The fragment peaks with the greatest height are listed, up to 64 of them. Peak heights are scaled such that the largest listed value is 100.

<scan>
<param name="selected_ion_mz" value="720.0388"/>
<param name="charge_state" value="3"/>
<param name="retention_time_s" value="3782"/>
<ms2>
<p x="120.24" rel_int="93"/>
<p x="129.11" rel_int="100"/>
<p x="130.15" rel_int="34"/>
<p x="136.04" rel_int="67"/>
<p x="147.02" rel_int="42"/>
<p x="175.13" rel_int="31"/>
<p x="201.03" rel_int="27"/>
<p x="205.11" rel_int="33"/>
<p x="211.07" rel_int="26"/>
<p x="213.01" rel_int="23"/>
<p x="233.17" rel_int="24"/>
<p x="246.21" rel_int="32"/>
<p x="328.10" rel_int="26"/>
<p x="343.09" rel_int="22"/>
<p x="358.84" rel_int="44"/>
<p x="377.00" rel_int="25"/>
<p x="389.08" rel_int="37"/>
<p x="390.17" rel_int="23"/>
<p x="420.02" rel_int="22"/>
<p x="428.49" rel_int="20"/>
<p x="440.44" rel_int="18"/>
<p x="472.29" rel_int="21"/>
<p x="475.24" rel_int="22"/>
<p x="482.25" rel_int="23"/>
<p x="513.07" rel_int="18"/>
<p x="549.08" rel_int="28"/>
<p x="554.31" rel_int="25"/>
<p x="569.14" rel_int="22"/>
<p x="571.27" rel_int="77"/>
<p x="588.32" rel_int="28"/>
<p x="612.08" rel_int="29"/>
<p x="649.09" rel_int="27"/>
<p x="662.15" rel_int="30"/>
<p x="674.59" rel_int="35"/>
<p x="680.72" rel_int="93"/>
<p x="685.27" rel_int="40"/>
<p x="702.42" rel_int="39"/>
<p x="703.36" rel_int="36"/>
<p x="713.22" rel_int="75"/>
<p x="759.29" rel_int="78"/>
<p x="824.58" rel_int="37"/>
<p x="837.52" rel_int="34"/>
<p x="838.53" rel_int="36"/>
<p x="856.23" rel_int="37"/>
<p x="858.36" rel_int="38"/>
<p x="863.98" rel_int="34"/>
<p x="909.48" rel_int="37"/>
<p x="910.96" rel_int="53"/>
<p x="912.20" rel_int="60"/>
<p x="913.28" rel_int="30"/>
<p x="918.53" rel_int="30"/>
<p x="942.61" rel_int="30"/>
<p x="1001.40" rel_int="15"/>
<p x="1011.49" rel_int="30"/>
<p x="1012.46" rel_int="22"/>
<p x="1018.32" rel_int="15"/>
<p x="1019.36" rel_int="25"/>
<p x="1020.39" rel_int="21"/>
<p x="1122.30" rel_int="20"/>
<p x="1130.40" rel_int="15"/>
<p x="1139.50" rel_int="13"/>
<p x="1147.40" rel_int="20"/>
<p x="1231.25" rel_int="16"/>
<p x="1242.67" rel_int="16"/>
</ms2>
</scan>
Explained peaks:
- imm. Y, 136.04
- y1+, 147.02
- y2+, 246.21
- y6++, 343.09
- b8++, 428.49
- b5-H2O+, 513.07
- y5+, 571.27
- b12++, 680.72
- y6+, 685.27
- b7+, 759.29
- b8+, 856.23
- y15++, 858.36
- b9-H2O+, 1001.40
- y9+, 1011.49
- y9+ 13C, 1012.46
- b9+, 1019.36
- b10-NH3+, 1130.40
- y10+, 1139.50
- b10+, 1147.40
Likeliest peptide: KEGESVEPYQVNLNPDIVK (confidence 0.99)
Formula: C95H152N24O33
Precursor mass error: -0.4 ppm
Intensity explained: 32%
Bond coverage: 10 of 18
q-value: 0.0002
Observed mass: 2157.095 Da
Stretches of unproven order: K1-E4, S5-E7, V11-N12, P15-I17

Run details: Sample: Xenopus laevis. Sample details: material: egg extract; extract: biotinylated H3.3 N-terminal tail peptide pull-down, streptavidin beads. The protease here was trypsin. Instrument: Orbitrap Fusion (fragmentation by HCD). MS2 resolution: low (0.5 m/z tolerance).